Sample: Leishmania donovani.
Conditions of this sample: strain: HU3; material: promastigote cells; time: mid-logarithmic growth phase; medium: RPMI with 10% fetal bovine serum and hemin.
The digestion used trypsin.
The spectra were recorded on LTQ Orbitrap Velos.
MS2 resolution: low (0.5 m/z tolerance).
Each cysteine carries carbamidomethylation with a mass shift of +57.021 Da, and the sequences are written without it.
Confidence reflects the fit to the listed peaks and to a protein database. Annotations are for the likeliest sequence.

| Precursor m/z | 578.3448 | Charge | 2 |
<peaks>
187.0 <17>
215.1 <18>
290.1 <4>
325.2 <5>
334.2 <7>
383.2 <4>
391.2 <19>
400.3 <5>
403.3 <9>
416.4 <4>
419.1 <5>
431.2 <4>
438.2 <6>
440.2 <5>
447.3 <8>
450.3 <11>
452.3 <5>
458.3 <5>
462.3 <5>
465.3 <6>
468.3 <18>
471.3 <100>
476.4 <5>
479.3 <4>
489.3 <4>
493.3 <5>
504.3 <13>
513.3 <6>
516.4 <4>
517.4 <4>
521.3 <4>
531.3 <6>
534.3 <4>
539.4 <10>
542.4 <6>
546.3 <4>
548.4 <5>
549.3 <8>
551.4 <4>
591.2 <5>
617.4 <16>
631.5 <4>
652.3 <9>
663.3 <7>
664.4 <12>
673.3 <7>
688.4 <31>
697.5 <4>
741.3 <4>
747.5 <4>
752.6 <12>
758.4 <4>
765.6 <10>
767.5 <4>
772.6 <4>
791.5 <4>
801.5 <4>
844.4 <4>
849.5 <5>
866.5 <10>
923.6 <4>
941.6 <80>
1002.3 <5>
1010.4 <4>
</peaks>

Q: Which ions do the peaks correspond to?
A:
mz,ion
471.3,y9(2+)
941.6,y9
688.4,y6
391.2,y3
468.3,b5
215.1,b2
187.0,a2
617.4,y5
504.3,y4
450.3,b5-H2O
765.6,b8
866.5,b9
539.4,b6
652.3,b7
747.5,b8-H2O
923.6,y9-H2O
290.1,y2
521.3,b6-H2O

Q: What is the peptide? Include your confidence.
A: TLPGVAILTDR
Certainty: 0.99